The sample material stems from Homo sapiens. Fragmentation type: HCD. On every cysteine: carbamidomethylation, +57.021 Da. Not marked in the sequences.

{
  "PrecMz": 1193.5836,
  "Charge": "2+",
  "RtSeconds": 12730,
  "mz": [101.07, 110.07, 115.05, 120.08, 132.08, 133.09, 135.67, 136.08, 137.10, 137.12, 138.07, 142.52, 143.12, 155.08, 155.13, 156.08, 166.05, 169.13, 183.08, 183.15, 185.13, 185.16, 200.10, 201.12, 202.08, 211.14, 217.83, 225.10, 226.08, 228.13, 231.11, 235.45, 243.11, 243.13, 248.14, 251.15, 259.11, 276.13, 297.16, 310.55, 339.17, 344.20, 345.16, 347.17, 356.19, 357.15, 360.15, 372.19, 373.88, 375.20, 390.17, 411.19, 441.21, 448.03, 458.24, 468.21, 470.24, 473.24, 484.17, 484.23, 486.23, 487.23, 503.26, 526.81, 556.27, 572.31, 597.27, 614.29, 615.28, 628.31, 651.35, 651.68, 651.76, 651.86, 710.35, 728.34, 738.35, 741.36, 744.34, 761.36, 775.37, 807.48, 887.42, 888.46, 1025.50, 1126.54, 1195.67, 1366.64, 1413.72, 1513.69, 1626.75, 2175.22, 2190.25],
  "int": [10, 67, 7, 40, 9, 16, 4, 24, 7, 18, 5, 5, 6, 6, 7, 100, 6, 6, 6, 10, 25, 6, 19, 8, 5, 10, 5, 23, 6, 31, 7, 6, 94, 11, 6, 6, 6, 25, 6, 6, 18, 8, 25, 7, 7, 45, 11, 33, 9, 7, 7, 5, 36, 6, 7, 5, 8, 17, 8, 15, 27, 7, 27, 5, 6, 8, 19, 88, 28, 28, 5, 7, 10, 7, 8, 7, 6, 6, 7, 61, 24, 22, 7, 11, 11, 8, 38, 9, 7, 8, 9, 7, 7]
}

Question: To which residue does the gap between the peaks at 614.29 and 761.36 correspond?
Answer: The gap equals 147.07 and corresponds to phenylalanine (F), which has a residue mass of 147.07.

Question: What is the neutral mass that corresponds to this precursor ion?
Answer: 2385.153 Da = 2 × (m/z − 1.00728).

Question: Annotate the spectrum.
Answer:
Imm-Q 101.07
Imm-H 110.07
Imm-F 120.08
y1-H2O+ 138.07
y1+ 156.08
int. AI 185.13
int. NS 202.08
y2-H2O+ 225.10
int. LN 228.13
a2+ 231.11
y2+ 243.11
int. LE 243.13
int. QF-CO 248.14
int. HL 251.15
b2+ 259.11
int. QF 276.13
a3+ 344.20
int. LNQ 356.19
y3+ 357.15
b3+ 372.19
int. FLN 375.20
y4+ 470.24
b4+ 486.23
int. FLNQ 503.26
b5-NH3+ 597.27
b5+ 614.29
y6+ 628.31
b6-NH3+ 744.34
b6+ 761.36
y7+ 775.37
y8+ 888.46
y9+ 1025.50
y10+ 1126.54
y12-NH3+ 1366.64

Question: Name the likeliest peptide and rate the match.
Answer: (-17.03)-QFLNQFLEQETHLFSAINSH
How sure: confident, 99%

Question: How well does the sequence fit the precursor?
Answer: Referenced to the computed m/z of 1193.5768, the error is +5.7 ppm.

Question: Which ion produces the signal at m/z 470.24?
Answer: That's y4+ at m/z 470.24, in other words the last 4 residues (INSH), charge 1+.